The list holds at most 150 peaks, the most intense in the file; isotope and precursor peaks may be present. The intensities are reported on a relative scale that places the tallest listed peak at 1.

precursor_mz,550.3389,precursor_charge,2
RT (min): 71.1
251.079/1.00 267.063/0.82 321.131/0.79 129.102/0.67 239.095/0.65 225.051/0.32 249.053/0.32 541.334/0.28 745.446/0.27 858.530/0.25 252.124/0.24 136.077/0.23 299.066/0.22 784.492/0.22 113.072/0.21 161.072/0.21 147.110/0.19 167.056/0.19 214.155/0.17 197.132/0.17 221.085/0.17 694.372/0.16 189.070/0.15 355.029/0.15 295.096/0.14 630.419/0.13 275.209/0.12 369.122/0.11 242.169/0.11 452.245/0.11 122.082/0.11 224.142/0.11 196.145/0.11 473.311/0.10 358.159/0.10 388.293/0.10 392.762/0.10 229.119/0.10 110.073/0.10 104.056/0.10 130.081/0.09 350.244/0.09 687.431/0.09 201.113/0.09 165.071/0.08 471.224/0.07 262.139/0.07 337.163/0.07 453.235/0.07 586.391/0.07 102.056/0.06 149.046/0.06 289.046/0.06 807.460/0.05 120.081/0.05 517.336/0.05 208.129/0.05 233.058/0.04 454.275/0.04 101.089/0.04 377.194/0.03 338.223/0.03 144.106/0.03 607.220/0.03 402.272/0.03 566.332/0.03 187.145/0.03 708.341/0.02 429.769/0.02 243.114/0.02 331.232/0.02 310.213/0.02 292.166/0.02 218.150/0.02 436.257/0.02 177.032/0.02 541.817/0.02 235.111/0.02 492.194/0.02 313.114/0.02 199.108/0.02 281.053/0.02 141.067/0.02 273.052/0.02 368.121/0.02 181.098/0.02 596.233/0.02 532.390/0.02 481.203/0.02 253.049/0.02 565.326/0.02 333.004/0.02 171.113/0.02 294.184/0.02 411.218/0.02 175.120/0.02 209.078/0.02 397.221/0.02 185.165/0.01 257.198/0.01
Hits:
* QLIDLEIKK | 99%
Formula: C50H90N12O15
Backbone bonds with an ion: 6 of 8
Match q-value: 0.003
Protein match: Major vault protein (GSPATT00021177001, A0DWW7)
Taxon: Paramecium tetraurelia
Measured neutral mass: 1098.663 Da
Residues the ladder does not order: Q1-L2
Annotation: 102.056 [imm(E)], 129.102 [y1-H2O], 214.155 [a2], 224.142 [b2-H2O], 257.198 [y2-H2O], 275.209 [y2], 388.293 [y3], 429.769 [y7(2+)], 453.235 [b4-NH3], 517.336 [y4], 541.334 [p-H2O(2+)], 630.419 [y5], 694.372 [b6-H2O], 745.446 [y6], 807.460 [b7-H2O], 858.530 [y7]

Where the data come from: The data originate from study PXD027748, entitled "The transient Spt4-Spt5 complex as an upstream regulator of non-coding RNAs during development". Source species: Paramecium tetraurelia. Conditions of this sample: material: whole-cell extract; time: beginning of sexual cycle (meiosis); medium: WGP medium, then starved; extract: anti-FLAG immunoprecipitate. The peptides come from proteins digested with trypsin. These spectra were measured on Q Exactive.